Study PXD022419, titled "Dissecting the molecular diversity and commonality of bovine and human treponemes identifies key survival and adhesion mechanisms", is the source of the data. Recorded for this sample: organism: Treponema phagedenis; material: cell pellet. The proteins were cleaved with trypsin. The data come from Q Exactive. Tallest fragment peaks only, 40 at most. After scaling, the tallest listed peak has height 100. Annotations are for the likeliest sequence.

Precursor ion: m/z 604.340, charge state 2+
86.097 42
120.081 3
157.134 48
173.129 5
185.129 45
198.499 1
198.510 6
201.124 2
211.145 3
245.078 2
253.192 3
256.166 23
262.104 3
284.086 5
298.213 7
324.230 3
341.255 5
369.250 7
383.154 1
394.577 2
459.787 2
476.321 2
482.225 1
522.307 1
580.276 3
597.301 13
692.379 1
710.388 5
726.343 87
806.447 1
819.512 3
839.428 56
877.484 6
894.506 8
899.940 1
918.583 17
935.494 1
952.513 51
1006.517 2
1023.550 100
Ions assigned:
  284.086 y2 +NE(na)
  383.154 y3 +V
  482.225 y4 +V
  726.343 y6 +PF
  839.428 y7 +L
  952.513 y8 +L
  1023.550 y9 +A
  185.129 b2 +AL
  256.166 b3 +A
  369.250 b4 +L
  935.494 y8-NH3
  1006.517 y9-NH3
  157.134 a2
  341.255 a4
  211.145 int LP
  298.213 int LAL
  324.230 int LLP
  86.097 Imm-L/I
  120.081 Imm-F
Candidate: ALALLPFVVNE plus a sodium ion in place of a proton (+21.982 Da), site not determined
Probability: 90%
Precursor neutral mass: 1206.665 Da